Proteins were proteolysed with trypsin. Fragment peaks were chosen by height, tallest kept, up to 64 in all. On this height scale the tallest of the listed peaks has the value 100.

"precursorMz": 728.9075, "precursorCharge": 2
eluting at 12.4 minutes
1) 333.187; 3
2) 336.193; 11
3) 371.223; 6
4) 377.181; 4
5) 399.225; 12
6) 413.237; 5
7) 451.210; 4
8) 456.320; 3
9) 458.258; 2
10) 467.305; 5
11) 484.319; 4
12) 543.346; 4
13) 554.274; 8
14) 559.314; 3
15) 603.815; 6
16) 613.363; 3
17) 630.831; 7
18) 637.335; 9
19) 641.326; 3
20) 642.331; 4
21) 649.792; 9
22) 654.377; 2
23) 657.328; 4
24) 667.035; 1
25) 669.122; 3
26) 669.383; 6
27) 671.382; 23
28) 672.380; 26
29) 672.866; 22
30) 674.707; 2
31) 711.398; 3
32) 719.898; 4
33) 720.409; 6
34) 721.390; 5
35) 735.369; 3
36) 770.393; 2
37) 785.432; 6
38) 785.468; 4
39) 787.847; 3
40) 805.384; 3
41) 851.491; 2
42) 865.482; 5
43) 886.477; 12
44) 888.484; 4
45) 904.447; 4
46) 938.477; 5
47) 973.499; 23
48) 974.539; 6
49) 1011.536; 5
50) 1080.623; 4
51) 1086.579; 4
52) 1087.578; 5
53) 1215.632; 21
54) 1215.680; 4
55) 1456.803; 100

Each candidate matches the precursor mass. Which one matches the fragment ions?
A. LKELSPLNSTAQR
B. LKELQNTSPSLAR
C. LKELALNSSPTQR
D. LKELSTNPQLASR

D = LKELSTNPQLASR.

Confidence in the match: confident
Peak identities:
y3: 333.187
y6 2+: 336.193
b3: 371.223
KELS internal: 458.258
b4: 484.319
b6-H2O: 654.377
y6: 671.382
b6: 672.380
precursor-H2O 2+: 719.898
precursor-NH3 2+: 720.409
y7: 785.432
b8-H2O: 865.482
y8: 886.477
y9: 973.499
b9: 1011.536
y10: 1086.579
y11: 1215.632
precursor: 1456.803